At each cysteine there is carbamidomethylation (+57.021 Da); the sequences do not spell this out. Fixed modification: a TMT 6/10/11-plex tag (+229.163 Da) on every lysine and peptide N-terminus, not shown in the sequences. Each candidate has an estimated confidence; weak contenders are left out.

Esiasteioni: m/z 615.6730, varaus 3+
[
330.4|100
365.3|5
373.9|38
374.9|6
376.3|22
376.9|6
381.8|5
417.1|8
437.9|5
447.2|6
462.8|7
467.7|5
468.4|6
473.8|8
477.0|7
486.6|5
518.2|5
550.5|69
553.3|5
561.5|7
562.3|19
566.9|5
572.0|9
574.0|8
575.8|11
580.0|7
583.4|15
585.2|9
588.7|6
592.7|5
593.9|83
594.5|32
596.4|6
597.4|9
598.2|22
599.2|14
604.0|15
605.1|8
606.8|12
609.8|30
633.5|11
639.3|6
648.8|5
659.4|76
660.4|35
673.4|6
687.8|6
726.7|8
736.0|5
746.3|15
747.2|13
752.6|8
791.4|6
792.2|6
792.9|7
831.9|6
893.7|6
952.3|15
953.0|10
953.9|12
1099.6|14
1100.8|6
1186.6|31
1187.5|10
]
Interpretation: IM[Oxidation]DFSLFSPWK (99%)
Chemical formula: C83[13C]8H135N15[15N]2O21S; Monoisotopic mass: 1843.9948 Da; Precursor mass error: +1.3 ppm; Share of listed intensity explained: 60%; Precursor neutral mass: 1843.997 Da
Peak identities:
mz,ion
330.4,y3++
593.9,b8++
659.4,y3
550.5,b7++
373.9,y4++
660.4,y3 isotope
1186.6,b8
609.8,parent-H2O+++
376.3,y1
562.3,y2
952.3,b6
746.3,y4
1099.6,b7
633.5,b9-H2O++
1187.5,b8 isotope
1100.8,b7 isotope
447.2,y5++
467.7,b6-H2O++

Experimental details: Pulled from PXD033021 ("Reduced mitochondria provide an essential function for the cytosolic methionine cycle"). The sample originates from Paratrimastix pyriformis. Conditions of this sample: material: cells; tmt channels: differential centrifugation subcellular fractions (LOPIT). Protease: trypsin. Recorded with CID fragmentation (instrument: Orbitrap Fusion). Fragments were measured at unit resolution, so match them within 0.5 m/z.